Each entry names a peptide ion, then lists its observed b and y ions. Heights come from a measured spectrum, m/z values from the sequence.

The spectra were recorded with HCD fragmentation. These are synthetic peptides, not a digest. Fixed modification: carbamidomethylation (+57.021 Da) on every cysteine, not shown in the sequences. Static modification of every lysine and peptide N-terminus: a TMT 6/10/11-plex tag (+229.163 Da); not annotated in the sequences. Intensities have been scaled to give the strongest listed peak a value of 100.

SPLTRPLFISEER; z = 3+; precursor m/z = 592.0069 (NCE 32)
[175.119] 30 (y1)
[304.162] 70 (y2)
[317.202] 13 (b1)
[392.748] 44 (b5^2)
[495.766] 6 (y8^2)
[497.816] 3 (b7^2)
[520.236] 7 (y4)
[527.339] 11 (b3)
[571.350] 8 (b8^2)
[627.892] 12 (b9^2)
[628.387] 13 (b4)
[633.320] 9 (y5)
[671.408] 12 (b10^2)
[729.409] 22 (y12^2)
[735.930] 100 (b11^2)
[780.389] 13 (y6)
[784.488] 1 (b5)
[800.451] 39 (b12^2)
[893.473] 4 (y7)
[990.525] 33 (y8)

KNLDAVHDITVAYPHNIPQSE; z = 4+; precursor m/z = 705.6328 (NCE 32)
[148.060] 15 (y1)
[235.092] 26 (y2)
[363.151] 2 (y3)
[407.781] 1 (b3^2)
[412.920] 13 (b7^3)
[451.263] 100 (b8^3)
[460.204] 35 (y4)
[465.295] 13 (b4^2)
[488.957] 21 (b9^3)
[500.813] 7 (b5^2)
[522.640] 31 (b10^3)
[550.347] 33 (b6^2)
[555.663] 10 (b11^3)
[579.342] 23 (b12^3)
[618.877] 10 (b7^2)
[633.696] 4 (b13^3)
[676.390] 36 (b8^2)
[711.733] 20 (b15^3)
[732.932] 11 (b9^2)
[749.748] 45 (b16^3)
[783.456] 9 (b10^2)
[787.442] 27 (b17^3)
[819.793] 2 (b18^3)
[832.990] 5 (b11^2)
[862.480] 7 (b19^3)
[868.509] 18 (b12^2)
[921.442] 11 (y8)
[929.582] 2 (b4)
[950.041] 11 (b13^2)
[1067.096] 1 (b15^2)
[1084.506] 4 (y9)
[1099.688] 2 (b6)
[1155.543] 5 (y10)
[1254.611] 3 (y11)
[1355.659] 3 (y12)

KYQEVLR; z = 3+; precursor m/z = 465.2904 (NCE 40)
[175.119] 100 (y1)
[288.203] 8 (y2)
[294.218] 12 (b1^2)
[375.749] 18 (b2^2)
[387.271] 18 (y3)
[439.779] 44 (b3^2)
[504.300] 96 (b4^2)
[516.314] 11 (y4)
[553.834] 19 (b5^2)
[587.428] 2 (b1)
[644.373] 9 (y5)
[807.436] 22 (y6)
[1007.593] 8 (b4)

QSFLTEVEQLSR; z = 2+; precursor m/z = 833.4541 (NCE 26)
[175.119] 43 (y1)
[262.151] 11 (y2)
[358.229] 99 (b1)
[375.235] 8 (y3)
[445.261] 34 (b2)
[503.294] 78 (y4)
[592.329] 43 (b3)
[632.336] 12 (y5)
[705.413] 45 (b4)
[731.405] 48 (y6)
[806.461] 24 (b5)
[860.447] 21 (y7)
[935.504] 65 (b6)
[961.495] 48 (y8)
[1034.572] 40 (b7)
[1163.615] 79 (b8)
[1221.647] 32 (y10)
[1291.673] 28 (b9)
[1308.679] 100 (y11)
[1404.757] 19 (b10)
[1491.789] 26 (b11)

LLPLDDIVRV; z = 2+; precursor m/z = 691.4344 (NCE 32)
[274.187] 5 (y2)
[343.254] 72 (b1)
[373.256] 4 (y3)
[456.338] 100 (b2)
[463.769] 3 (y8^2)
[486.340] 67 (y4)
[520.311] 2 (y9^2)
[553.391] 2 (b3)
[601.367] 57 (y5)
[632.895] 36 (b9^2)
[666.475] 5 (b4)
[716.394] 4 (y6)
[781.502] 39 (b5)
[829.478] 3 (y7)
[896.529] 50 (b6)
[926.531] 59 (y8)
[1009.613] 11 (b7)
[1039.615] 25 (y9)
[1108.682] 5 (b8)

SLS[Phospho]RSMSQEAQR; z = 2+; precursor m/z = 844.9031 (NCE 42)
[175.119] 100 (y1)
[303.178] 14 (y2)
[317.202] 49 (b1)
[374.215] 58 (y3)
[430.286] 23 (b2)
[503.257] 7 (y4)
[546.764] 7 (y9^2)
[631.316] 8 (y5)
[718.348] 26 (y6)
[849.388] 15 (y7)
[936.420] 25 (y8)

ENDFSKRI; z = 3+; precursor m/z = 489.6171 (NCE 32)
[132.102] 1 (y1)
[359.213] 3 (b1)
[366.750] 1 (y4^2)
[440.284] 100 (y5^2)
[473.256] 3 (b2)
[554.819] 4 (y7^2)
[588.283] 60 (b3)
[590.324] 7 (b6^2)
[735.351] 2 (b4)

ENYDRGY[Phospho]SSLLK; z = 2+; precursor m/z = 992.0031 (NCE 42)
[359.213] 33 (b1)
[376.276] 100 (y1)
[473.256] 25 (b2)
[489.360] 33 (y2)
[602.444] 11 (y3)
[616.834] 13 (y8^2)
[636.319] 15 (b3)
[689.476] 9 (y4)
[751.346] 49 (b4)
[776.508] 10 (y5)
[907.447] 10 (b5)
[1076.559] 12 (y7)
[1232.660] 5 (y8)
[1510.750] 4 (y10)

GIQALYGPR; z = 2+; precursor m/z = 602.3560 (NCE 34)
[175.119] 24 (y1)
[272.172] 13 (y2)
[287.192] 29 (b1)
[329.193] 16 (y3)
[400.276] 33 (b2)
[459.264] 7 (y8^2)
[492.257] 8 (y4)
[528.334] 31 (b3)
[599.371] 77 (b4)
[605.341] 12 (y5)
[676.378] 16 (y6)
[712.456] 100 (b5)
[804.436] 35 (y7)
[875.519] 63 (b6)
[917.520] 10 (y8)
[932.540] 47 (b7)

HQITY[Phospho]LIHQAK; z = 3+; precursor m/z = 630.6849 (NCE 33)
[248.147] 2 (b2^2)
[304.690] 2 (b3^2)
[355.213] 5 (b4^2)
[356.719] 100 (y4^2)
[367.229] 13 (b1)
[376.276] 42 (y1)
[413.261] 10 (y5^2)
[447.313] 76 (y2)
[469.803] 4 (y6^2)
[476.728] 70 (b5^2)
[495.288] 9 (b2)
[533.270] 36 (b6^2)
[575.371] 86 (y3)
[589.812] 4 (b7^2)
[591.318] 6 (y7^2)
[608.372] 10 (b3)
[641.842] 6 (y8^2)
[658.342] 28 (b8^2)
[698.384] 5 (y9^2)
[709.419] 5 (b4)
[712.430] 44 (y4)
[722.371] 24 (b9^2)
[757.890] 10 (b10^2)
[762.413] 6 (y10^2)
[825.514] 6 (y5)
[952.449] 7 (b5)
[1065.533] 17 (b6)
[1178.617] 36 (b7)

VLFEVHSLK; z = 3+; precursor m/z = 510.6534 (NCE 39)
[329.239] 26 (b1)
[357.229] 29 (y4^2)
[376.276] 46 (y1)
[406.763] 3 (y5^2)
[442.323] 35 (b2)
[477.784] 9 (b6^2)
[489.360] 44 (y2)
[521.300] 6 (b7^2)
[576.392] 100 (y3)
[589.391] 34 (b3)
[713.451] 14 (y4)
[718.434] 89 (b4)
[812.519] 2 (y5)
[817.502] 31 (b5)

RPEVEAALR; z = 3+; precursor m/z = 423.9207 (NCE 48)
[175.119] 100 (y1)
[193.639] 7 (b1^2)
[242.166] 3 (b2^2)
[280.164] 3 (y5^2)
[288.203] 10 (y2)
[306.687] 45 (b3^2)
[356.221] 9 (b4^2)
[359.240] 13 (y3)
[386.271] 9 (b1)
[420.742] 66 (b5^2)
[430.277] 30 (y4)
[456.261] 10 (b6^2)
[483.324] 3 (b2)
[491.780] 1 (b7^2)
[559.320] 14 (y5)
[612.367] 5 (b3)
[658.388] 7 (y6)
[787.431] 3 (y7)
[840.478] 10 (b5)
[884.484] 6 (y8)
[911.515] 2 (b6)

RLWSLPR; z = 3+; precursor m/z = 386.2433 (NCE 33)
[136.589] 2 (y2^2)
[175.119] 38 (y1)
[193.132] 2 (y3^2)
[193.639] 29 (b1^2)
[250.181] 4 (b2^2)
[272.172] 62 (y2)
[343.221] 5 (b3^2)
[385.256] 30 (y3)
[386.737] 53 (b4^2)
[443.279] 60 (b5^2)
[472.288] 100 (y4)
[499.355] 2 (b2)
[658.367] 19 (y5)
[771.451] 7 (y6)
[772.467] 8 (b4)
[885.551] 2 (b5)